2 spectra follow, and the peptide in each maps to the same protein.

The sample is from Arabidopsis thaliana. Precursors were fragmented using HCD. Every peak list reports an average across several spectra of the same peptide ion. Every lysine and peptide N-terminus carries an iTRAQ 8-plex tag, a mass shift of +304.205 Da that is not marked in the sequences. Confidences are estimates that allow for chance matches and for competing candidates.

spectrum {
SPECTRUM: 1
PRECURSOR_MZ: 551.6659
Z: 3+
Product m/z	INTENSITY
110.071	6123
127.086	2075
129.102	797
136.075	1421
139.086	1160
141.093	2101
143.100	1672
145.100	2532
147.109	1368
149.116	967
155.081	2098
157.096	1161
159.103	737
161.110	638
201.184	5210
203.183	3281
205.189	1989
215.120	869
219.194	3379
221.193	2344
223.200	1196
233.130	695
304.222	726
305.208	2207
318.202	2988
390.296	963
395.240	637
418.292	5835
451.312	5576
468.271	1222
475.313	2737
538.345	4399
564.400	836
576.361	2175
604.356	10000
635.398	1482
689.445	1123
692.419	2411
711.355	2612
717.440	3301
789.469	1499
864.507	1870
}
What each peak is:
* 127.086 = internal PG-CO
* 155.081 = internal PG
* 305.208 = whole tag
* 318.202 = y3++
* 390.296 = a1
* 395.240 = y5++
* 418.292 = b1
* 451.312 = y1
* 475.313 = b2
* 538.345 = y2
* 576.361 = a3
* 604.356 = b3
* 635.398 = y3
* 689.445 = a4
* 692.419 = y4
* 717.440 = b4
* 789.469 = y5
* 864.507 = b5
Putative peptide: IGELFPGPSK, 0.99

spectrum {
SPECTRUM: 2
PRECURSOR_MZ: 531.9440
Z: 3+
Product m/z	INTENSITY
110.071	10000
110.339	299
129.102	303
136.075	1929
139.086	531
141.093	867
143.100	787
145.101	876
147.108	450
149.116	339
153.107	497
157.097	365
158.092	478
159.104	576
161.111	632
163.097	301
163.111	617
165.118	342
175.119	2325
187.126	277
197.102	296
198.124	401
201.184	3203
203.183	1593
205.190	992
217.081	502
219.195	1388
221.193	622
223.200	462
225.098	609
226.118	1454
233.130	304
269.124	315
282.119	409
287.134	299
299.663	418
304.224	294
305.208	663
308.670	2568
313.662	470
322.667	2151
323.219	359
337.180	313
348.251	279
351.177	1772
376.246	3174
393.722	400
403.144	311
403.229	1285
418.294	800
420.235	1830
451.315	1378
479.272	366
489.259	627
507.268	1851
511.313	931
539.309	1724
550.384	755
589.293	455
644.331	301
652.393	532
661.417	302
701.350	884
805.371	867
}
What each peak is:
* 110.071 = immonium H
* 136.075 = immonium Y
* 158.092 = y1-NH3
* 175.119 = y1
* 287.134 = y2-NH3
* 305.208 = whole tag
* 348.251 = a1
* 376.246 = b1
* 403.144 = internal SEAD
* 403.229 = y3
* 511.313 = a2
* 539.309 = b2
* 589.293 = y5
* 652.393 = b3
* 701.350 = b10-H2O++
* 805.371 = y7
Putative peptide: AYLHSEADVER, 0.99

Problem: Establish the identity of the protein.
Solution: Magnesium protoporphyrin IX methyltransferase, chloroplastic (CHLM, Q9SW18).

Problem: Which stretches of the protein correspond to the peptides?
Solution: IGELFPGPSK (259-268), AYLHSEADVER (272-282).

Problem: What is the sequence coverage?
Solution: 21 of the 312 residues, or 7%.